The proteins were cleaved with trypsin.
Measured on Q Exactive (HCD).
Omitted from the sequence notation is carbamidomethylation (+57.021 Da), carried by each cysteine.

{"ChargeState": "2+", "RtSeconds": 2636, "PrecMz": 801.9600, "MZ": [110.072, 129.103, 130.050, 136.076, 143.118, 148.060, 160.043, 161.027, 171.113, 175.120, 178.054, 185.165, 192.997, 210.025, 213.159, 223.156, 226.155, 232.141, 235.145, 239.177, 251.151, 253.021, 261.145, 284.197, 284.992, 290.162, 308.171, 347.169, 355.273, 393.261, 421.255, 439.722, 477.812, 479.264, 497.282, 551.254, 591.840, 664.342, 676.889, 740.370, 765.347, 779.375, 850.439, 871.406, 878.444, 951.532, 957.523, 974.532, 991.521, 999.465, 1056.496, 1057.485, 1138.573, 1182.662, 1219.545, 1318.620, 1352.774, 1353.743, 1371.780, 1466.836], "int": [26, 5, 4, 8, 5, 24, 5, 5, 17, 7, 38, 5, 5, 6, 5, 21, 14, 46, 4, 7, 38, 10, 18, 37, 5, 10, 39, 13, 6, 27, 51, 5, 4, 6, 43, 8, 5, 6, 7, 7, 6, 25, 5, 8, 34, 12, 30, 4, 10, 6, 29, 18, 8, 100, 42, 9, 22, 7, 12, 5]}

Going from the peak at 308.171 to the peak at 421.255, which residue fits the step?
Between the peaks lies a gap of 113.084, matching leucine or isoleucine (L/I), for which the residue mass is 113.084.

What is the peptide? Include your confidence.
HLGIPKPFGPVIN[Deamidated]GR
Match confidence: 99%
Runners-up: none close

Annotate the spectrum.
110.07	H immonium
143.12	int(LG-CO)
171.11	int(LG)
175.12	y1
185.17	int(VI-CO)
213.16	int(VI)
223.16	a2
226.16	int(PK)
232.14	y2
251.15	b2
284.20	int(LGI)
290.16	b3-H2O
308.17	b3
347.17	y3
393.26	a4
421.26	b4
479.26	y9^2+
591.84	y11^2+
676.89	y13^2+
957.52	y9
1182.66	y11
1352.77	y13
1371.78	b13

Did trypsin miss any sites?
Zero missed sites.